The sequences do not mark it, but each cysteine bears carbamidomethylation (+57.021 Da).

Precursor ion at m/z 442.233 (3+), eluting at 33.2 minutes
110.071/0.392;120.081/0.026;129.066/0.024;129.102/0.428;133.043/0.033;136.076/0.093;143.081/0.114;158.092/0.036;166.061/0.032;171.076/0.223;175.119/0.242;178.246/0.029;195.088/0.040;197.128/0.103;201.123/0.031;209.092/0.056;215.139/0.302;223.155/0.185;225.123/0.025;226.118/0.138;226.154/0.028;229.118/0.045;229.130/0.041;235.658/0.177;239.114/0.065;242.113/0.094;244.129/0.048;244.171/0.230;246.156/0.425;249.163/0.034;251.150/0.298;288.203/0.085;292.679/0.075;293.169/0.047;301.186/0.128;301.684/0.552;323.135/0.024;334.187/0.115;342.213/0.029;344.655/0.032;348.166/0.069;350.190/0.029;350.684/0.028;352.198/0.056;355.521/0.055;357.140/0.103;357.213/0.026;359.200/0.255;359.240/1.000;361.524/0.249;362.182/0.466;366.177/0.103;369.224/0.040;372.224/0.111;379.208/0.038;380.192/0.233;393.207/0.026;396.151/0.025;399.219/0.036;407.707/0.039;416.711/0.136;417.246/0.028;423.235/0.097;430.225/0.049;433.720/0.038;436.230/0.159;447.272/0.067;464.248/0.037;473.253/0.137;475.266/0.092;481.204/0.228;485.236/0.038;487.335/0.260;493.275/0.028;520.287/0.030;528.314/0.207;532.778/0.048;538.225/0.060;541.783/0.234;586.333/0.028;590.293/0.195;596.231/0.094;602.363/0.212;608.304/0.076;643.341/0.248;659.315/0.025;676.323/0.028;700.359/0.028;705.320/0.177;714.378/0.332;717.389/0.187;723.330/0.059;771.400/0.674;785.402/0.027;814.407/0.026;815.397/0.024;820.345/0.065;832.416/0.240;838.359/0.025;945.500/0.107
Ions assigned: 175.119 -> y1; 246.156 -> y2; 359.240 -> y3; 487.335 -> y4; 244.171 -> y4++; 602.363 -> y5; 301.684 -> y5++; 717.389 -> y6; 359.200 -> y6++; 832.416 -> y7; 416.711 -> y7++; 945.500 -> y8; 473.253 -> y8++; 541.783 -> y9++; 361.524 -> y9+++; 399.219 -> y10+++; 380.192 -> b3; 493.275 -> b4; 608.304 -> b5; 723.330 -> b6; 838.359 -> b7; 158.092 -> y1-NH3; 229.130 -> y2-NH3; 342.213 -> y3-NH3; 235.658 -> y4-NH3++; 293.169 -> y5-NH3++; 700.359 -> y6-NH3; 350.684 -> y6-NH3++; 814.407 -> y7-H2O; 815.397 -> y7-NH3; 407.707 -> y7-H2O++; 464.248 -> y8-H2O++; 532.778 -> y9-H2O++; 225.123 -> b2-H2O; 362.182 -> b3-H2O; 475.266 -> b4-H2O; 590.293 -> b5-H2O; 705.320 -> b6-H2O; 820.345 -> b7-H2O; 215.139 -> a2; 352.198 -> a3; 436.230 -> precursor-H2O+++; 201.123 -> int(LD-CO); 223.155 -> int(LH-CO); 229.118 -> int(LD); 244.129 -> int(N(+0.98)K); 251.150 -> int(LH); 357.213 -> int(N(+0.98)KL); 366.177 -> int(HLD); 481.204 -> int(HLDN(+0.98)); 110.071 -> immonium H
Sequences that fit:
#1 ELHLDN(+0.98)N(+0.98)KLAR - 0.99
Share of listed intensity explained: 65%; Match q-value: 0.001

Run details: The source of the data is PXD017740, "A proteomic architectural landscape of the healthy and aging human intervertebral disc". The analysed material came from Homo sapiens. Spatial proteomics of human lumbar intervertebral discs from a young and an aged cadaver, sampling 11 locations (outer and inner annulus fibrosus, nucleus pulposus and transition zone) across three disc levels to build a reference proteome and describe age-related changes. Conditions of this sample: material: intervertebral disc; extract: 4M guanidine hydrochloride extract, tryptic peptides; fraction: high pH reversed-phase fraction 2. The proteins were cleaved with trypsin. The instrument was Orbitrap Fusion Lumos, and the fragmentation method was HCD.